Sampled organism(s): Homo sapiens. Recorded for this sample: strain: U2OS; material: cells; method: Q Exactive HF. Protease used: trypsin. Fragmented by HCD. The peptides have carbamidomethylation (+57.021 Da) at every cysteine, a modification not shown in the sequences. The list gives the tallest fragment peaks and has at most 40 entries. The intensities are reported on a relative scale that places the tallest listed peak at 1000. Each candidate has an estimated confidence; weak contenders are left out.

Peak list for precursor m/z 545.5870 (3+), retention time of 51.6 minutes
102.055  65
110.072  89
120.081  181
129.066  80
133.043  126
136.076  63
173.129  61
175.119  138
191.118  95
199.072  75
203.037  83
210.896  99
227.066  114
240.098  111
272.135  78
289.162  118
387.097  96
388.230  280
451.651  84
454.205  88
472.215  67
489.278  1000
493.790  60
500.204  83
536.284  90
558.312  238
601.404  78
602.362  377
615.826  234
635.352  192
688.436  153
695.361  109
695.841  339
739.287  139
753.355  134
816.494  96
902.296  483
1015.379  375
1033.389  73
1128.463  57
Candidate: EDCDERDLLTVNR [0.99]
PTMs: only the fixed ones
Elemental formula: C64H107N21O27S
Monoisotopic mass: 1633.7366 Da
Error: +1.6 ppm
Share of listed intensity explained: 69%
Backbone bonds with an ion: 10 of 12
Protein: Mis18-binding protein 1 (MIS18BP1, Q6P0N0)
Position in protein: 712-724
Neutral mass: 1633.739 Da
Assigned peaks: 102.055 a1, 133.043 imm(C(cam)), 175.119 y1, 227.066 b2-H2O, 272.135 y2-NH3, 289.162 y2, 387.097 b3-H2O, 388.230 y3, 451.651 b7-H2O^2, 489.278 y4, 493.790 y8^2, 558.312 y9^2, 602.362 y5, 615.826 y10^2, 695.841 y11^2, 753.355 y12^2, 902.296 b7-H2O, 1015.379 b8-H2O, 1033.389 b8, 1128.463 b9-H2O